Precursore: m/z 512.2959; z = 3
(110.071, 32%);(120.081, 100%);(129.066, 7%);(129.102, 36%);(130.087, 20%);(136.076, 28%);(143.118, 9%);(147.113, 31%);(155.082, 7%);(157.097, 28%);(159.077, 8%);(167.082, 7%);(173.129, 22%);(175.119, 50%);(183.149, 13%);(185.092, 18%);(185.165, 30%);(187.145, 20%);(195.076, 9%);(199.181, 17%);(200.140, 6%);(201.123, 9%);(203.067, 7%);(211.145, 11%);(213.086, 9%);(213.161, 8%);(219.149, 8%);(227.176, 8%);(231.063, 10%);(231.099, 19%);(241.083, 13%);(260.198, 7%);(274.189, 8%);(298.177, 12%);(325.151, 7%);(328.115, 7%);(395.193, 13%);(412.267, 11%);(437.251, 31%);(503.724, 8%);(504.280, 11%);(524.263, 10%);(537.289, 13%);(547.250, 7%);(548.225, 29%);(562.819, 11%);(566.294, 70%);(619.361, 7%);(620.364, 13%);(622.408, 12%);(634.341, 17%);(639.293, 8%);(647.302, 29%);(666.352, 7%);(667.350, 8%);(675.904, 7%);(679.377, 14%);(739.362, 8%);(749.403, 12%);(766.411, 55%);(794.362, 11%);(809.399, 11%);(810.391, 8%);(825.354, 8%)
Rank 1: SPLLLQM[Oxidation]NPIHKK
Confidence: 99%
Elemental formula: C69H119N19O18S; Calculated monoisotopic mass: 1533.8701 Da; Error: -2.8 ppm; Intensity explained: 21%; Precursor neutral mass: 1533.866 Da
Annotated peaks:
* 147.113 = y1
* 412.267 = y3
* 622.408 = y5
* 562.819 = y9++
* 619.361 = y10++
* 675.904 = y11++
* 185.092 = b2
* 298.177 = b3
* 129.102 = y1-H2O
* 130.087 = y1-NH3
* 167.082 = b2-H2O
* 157.097 = a2
* 110.071 = immonium H

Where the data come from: Digestion enzyme: trypsin. Frag. method: HCD.